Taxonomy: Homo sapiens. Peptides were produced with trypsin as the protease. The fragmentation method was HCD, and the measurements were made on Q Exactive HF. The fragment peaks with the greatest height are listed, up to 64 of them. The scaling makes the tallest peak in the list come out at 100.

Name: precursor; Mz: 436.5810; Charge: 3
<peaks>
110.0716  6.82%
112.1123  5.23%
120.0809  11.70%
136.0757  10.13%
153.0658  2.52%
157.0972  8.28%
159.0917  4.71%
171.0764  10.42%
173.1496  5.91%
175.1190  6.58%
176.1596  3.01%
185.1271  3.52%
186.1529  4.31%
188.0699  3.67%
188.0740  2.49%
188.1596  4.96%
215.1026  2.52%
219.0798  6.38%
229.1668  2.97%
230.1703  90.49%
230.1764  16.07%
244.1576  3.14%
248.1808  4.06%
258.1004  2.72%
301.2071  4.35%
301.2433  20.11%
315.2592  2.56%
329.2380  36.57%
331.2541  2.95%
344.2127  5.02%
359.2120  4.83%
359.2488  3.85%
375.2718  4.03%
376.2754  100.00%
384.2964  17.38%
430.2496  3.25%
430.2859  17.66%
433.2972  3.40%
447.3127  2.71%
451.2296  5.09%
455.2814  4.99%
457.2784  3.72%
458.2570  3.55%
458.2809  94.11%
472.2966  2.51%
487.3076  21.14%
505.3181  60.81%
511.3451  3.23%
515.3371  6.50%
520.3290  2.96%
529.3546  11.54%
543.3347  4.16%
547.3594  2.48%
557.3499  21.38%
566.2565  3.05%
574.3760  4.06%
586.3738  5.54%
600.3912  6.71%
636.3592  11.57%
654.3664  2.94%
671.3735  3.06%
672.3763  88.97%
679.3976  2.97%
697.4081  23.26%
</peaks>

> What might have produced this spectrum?
(+229.16)-VEVDMEK(+229.16)
Estimated probability: 99%

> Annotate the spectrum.
VD internal 215.1026, tag ion 230.1703, y(2)-H2O²⁺ 244.1576, a(1) 301.2433, b(1) 329.2380, y(1)-NH3 359.2488, y(1) 376.2754, a(2) 430.2859, b(2) 458.2809, y(2)-H2O 487.3076, y(2) 505.3181, a(3) 529.3546, b(3) 557.3499, y(3) 636.3592, b(4)-H2O 654.3664, b(4) 672.3763

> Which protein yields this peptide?
Vesicle-fusing ATPase (NSF, P46459), residues 463 to 469 (other genes whose proteins hold it: 1).

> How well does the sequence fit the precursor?
The expected m/z is 436.5809, making the error +0.3 ppm.

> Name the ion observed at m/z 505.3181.
The identity of the m/z 505.3181 peak is y(2): the last 2 residues (EK), charge 1+.